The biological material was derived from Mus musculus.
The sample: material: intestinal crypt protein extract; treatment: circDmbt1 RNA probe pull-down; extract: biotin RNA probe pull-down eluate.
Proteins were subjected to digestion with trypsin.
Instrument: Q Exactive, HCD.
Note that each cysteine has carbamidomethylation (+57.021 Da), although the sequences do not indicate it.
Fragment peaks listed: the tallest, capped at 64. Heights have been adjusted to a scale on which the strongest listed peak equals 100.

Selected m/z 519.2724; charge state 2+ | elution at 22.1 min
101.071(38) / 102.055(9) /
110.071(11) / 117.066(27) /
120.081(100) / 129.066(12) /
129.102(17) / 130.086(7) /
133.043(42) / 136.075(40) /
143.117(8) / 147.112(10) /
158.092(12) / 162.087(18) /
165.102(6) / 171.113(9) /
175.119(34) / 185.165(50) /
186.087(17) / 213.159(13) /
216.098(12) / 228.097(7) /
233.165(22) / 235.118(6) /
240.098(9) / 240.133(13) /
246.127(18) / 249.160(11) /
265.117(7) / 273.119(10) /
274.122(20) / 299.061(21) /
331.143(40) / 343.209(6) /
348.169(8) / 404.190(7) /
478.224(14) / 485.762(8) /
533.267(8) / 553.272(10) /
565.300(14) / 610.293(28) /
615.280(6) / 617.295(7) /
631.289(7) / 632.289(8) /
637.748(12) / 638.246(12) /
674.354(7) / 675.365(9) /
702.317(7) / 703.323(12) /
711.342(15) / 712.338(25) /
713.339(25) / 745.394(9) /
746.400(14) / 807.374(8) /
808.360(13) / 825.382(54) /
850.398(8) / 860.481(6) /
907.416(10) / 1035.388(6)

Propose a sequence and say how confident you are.
1) LVNTGGYTGR (prob. 99%)

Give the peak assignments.
immonium Y: 136.08
y1-NH3: 158.09
y1: 175.12
a2: 185.17
b2: 213.16
int. TGG: 216.10
int. NTG: 273.12
y8-H2O^2: 404.19
y5: 553.27
y6: 610.29
y7: 711.34
y8-H2O: 807.37
y8-NH3: 808.36
y8: 825.38
y9-NH3: 907.42